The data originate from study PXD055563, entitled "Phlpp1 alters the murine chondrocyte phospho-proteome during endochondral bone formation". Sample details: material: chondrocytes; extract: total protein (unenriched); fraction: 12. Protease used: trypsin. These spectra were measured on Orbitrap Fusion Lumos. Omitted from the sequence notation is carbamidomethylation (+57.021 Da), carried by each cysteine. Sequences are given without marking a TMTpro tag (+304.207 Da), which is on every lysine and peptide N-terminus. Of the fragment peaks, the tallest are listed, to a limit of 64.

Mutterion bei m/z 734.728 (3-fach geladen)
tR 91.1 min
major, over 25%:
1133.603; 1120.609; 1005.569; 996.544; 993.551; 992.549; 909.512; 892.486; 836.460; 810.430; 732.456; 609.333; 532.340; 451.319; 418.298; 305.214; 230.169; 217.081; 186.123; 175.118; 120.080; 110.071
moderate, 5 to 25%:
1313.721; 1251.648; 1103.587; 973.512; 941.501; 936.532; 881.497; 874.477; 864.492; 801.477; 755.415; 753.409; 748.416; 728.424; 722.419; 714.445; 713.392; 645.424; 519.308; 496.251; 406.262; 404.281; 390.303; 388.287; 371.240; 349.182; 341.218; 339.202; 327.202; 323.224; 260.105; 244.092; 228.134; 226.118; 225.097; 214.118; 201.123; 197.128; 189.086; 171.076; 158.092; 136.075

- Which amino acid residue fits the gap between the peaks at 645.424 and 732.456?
  The residue matching the gap of 87.032 is serine (S), residue mass 87.032.

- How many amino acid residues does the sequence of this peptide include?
  It has 16 residues.

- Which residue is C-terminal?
  Arginine, i.e. R.

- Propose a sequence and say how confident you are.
  LNLSCIHSPVVNELM[Oxidation]R (confidence 0.99)

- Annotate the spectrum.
  175.118 is y1; 973.512 is y8; 418.298 is b1; 532.340 is b2; 645.424 is b3; 732.456 is b4; 892.486 is b5; 1005.569 is b6; 713.392 is b10^2+; 158.092 is y1-17; 371.240 is y3-64; 909.512 is y8-64; 996.544 is y9-64; 1133.603 is y10-64; 714.445 is b4-18; 874.477 is b5-18; 390.303 is a1; 864.492 is a5; 110.071 is H immonium; 305.214 is cleaved tag

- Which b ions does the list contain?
  b1, b2, b3, b4, b5, b6 and b10.

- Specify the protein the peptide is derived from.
  Nucleolar protein 58 (Nop58, Q6DFW4), residues 102 to 117.